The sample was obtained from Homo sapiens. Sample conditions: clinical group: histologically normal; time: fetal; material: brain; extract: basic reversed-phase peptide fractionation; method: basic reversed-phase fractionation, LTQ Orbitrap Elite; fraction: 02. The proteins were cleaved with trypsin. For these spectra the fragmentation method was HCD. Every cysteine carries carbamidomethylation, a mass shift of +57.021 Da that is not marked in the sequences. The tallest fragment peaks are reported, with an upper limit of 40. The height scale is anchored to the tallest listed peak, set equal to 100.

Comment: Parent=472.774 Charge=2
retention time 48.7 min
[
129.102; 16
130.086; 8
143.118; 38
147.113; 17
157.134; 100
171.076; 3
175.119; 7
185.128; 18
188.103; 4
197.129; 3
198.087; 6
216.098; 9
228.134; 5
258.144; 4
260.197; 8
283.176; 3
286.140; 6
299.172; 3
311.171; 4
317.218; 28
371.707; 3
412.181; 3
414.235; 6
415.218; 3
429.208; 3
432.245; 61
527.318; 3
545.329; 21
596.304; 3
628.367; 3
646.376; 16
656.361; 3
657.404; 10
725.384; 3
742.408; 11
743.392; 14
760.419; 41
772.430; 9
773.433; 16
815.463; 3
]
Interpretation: AINTLN(deam)GLK
Estimated confidence: secure, 99%
Alternative assignments: none in contention
Mods: deamidation on N6 | Elemental formula: C41H73N11O14 | Calculated monoisotopic mass: 943.5338 Da | Intensity explained: 78% | Protein: ELAV-like protein 3 (ELAVL3, Q14576) | Organism: Homo sapiens | Observed mass: 943.533 Da | Order taken from the database: A1-I2
Identified fragments:
  129.102 y1-H2O
  130.086 y1-NH3
  147.113 y1
  157.134 a2
  185.128 b2
  188.103 int(NT-CO)
  198.087 int(NT-H2O)
  216.098 int(NT)
  228.134 int(IN)
  260.197 y2
  286.140 int(LN(deam)G)
  299.172 b3
  317.218 y3
  371.707 y7-H2O^2
  414.235 y4-H2O
  415.218 y4-NH3
  432.245 y4
  545.329 y5
  628.367 y6-H2O
  646.376 y6
  742.408 y7-H2O
  743.392 y7-NH3
  760.419 y7